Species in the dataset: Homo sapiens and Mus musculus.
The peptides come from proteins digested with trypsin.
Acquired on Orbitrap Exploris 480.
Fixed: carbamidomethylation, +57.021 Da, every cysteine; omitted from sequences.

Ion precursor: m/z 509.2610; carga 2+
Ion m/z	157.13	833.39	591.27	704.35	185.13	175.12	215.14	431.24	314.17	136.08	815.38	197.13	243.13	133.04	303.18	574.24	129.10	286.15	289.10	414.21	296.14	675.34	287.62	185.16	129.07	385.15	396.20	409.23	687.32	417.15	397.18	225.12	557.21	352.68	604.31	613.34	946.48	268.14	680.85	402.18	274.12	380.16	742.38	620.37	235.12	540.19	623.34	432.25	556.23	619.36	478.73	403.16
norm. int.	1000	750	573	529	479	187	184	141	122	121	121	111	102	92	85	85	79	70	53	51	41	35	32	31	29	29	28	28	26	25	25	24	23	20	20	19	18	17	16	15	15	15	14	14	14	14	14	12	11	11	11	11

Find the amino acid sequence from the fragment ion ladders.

In neutral form, the 2+ precursor at m/z 509.2610 has a mass of 1016.507 Da.

From a start of water plus a proton (19.018), the y ions read from the C-terminal end:
y1 175.12: +156.10 = R
y2 303.18: +128.06 = Q
y3 431.24: +128.06 = Q
y4 591.27: +160.03 = C(+57.02)
y5 704.35: +113.08 = L/I
y6 833.39: +129.04 = E
y7 946.48: +113.09 = L/I
Final y -> MH+: 71.03 = A

b series, N-terminal residue first, counted from a proton (1.007):
b2 185.13: +184.12 = a gap that may be A + L/I (this step gives no order)
b3 314.17: +129.04 = E

Matched peptide: ALEICQQR. Calculated mass: 1016.507 Da. The mass differences alone cannot distinguish L from I.

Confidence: probable, 95%
Identified fragments: 133.04 Imm-C(cam), 157.13 a2, 175.12 y1, 185.13 b2, 215.14 internal LE-CO, 225.12 internal LE-H2O, 243.13 internal LE, 274.12 internal IC, 286.15 y2-NH3, 287.62 y4-NH3(2+), 289.10 internal CQ, 296.14 y4(2+), 303.18 y2, 314.17 b3, 352.68 y5(2+), 385.15 internal EIC-H2O, 402.18 internal ICQ, 403.16 internal EIC, 414.21 y3-NH3, 417.15 internal CQQ, 431.24 y3, 574.24 y4-NH3, 591.27 y4, 687.32 y5-NH3, 704.35 y5, 815.38 y6-H2O, 833.39 y6, 946.48 y7